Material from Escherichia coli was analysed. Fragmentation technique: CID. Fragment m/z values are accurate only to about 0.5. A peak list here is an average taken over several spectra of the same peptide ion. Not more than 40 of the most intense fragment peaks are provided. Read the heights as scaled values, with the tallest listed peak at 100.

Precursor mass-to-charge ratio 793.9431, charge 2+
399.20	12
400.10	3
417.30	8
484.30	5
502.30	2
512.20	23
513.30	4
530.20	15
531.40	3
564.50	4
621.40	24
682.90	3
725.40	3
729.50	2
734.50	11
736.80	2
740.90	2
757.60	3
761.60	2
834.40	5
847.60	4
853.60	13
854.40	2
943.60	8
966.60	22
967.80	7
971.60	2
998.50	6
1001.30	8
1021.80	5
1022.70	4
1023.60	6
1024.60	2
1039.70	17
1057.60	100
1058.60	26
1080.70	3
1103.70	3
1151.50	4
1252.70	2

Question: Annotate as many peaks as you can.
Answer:
- 399.20: b4-18
- 400.10: b4-18 M+1
- 417.30: b4
- 502.30: a5
- 512.20: b5-18
- 530.20: b5
- 564.50: y6
- 621.40: y7
- 729.50: y15-18(2+)
- 734.50: y8
- 847.60: y9
- 853.60: b8
- 854.40: b8 M+1
- 943.60: y10-17
- 966.60: b9
- 1023.60: b10
- 1024.60: b10 M+1
- 1039.70: y11-18
- 1057.60: y11
- 1058.60: y11 M+1
- 1080.70: b11
- 1252.70: b13

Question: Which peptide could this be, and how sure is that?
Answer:
1) Q[-17.0265]GFTIPLLIGGATTSK: secure, 99%

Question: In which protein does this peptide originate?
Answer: Methionine synthase (metH, P13009), residues 824 to 839.

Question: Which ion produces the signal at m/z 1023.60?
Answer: For m/z 1023.60, the assignment is b10: the first 10 residues (QGFTIPLLIG), charge 1+.

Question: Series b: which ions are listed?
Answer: b4, b5, b8, b9, b10, b11 and b13.